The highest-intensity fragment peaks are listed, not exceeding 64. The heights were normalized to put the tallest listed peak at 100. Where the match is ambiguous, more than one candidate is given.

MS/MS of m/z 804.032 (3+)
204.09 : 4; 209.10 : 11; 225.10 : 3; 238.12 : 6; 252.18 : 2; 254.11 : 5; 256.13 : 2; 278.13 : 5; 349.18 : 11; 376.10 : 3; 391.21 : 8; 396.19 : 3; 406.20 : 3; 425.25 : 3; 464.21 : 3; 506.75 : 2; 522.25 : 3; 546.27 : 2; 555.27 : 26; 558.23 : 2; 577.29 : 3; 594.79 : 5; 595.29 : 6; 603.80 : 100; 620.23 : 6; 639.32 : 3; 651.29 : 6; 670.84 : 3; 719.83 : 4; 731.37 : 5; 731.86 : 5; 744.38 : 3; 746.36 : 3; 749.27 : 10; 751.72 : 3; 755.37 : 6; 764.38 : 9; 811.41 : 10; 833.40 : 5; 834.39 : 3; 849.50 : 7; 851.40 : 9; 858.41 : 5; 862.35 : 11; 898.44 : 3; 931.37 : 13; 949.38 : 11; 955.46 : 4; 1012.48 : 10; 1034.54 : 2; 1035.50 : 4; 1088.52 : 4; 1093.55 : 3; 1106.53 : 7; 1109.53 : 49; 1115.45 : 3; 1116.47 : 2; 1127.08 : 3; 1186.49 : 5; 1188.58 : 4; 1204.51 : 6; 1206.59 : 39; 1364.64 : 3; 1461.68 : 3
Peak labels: 349.18 -> y(3) +SSR, 464.21 -> y(4) +D, 577.29 -> y(5) +L, 811.41 -> y(7) +PH, 406.20 -> y(7)^2, 898.44 -> y(8) +S, 955.46 -> y(9) +G, 1012.48 -> y(10) +G, 506.75 -> y(10)^2, 1109.53 -> y(11) +P, 555.27 -> y(11)^2, 1206.59 -> y(12) +P, 603.80 -> y(12)^2, 639.32 -> y(13)^2 +A, 1364.64 -> y(14) +S, 731.37 -> y(15)^2 +P, 209.10 -> b(2) +AH, 376.10 -> b(3) +S(ph), 620.23 -> b(5) +LM, 749.27 -> b(6) +E, 862.35 -> b(7) +L, 949.38 -> b(8) +S, 1204.51 -> b(11) +PSA, 651.29 -> b(12)^2 +P, 546.27 -> y(11)-18^2, 1188.58 -> y(12)-18, 594.79 -> y(12)-18^2, 595.29 -> y(12)-17^2, 278.13 -> b(3)-98, 391.21 -> b(4)-98, 522.25 -> b(5)-98, 764.38 -> b(7)-98, 851.40 -> b(8)-98, 931.37 -> b(8)-18, 1035.50 -> b(10)-98, 1115.45 -> b(10)-18, 558.23 -> b(10)-18^2, 1106.53 -> b(11)-98, 1186.49 -> b(11)-18, 238.12 -> int PSA-18, 256.13 -> int PSA, 396.19 -> int PPGGS
Candidate: AHS(ph)LMELSPSAPPGGSPHLDSSR (confidence 99%)
Mods: phosphorylation on S3; Elemental formula: C98H157N30O37PS; Calculated monoisotopic mass: 2409.0784 Da; Cleavages seen: 17 of 22; Precursor neutral mass: 2409.074 Da; Residues the ladder does not order: A1-H2, L4-M5, P17-H18, S21-R23

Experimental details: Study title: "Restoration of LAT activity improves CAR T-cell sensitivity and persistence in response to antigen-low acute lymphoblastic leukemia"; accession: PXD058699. The sample comes from Homo sapiens. Sample conditions: strain: Jurkat (CD22BBz CAR clone) co-incubated with NALM6; material: cells; time: 15 min co-incubation; extract: phosphopeptides (TiO2 and Fe-NTA enrichment); fraction: high pH fraction 5. enzyme=trypsin. The mass spectrometer used was Q Exactive HF-X, with HCD as the fragmentation method.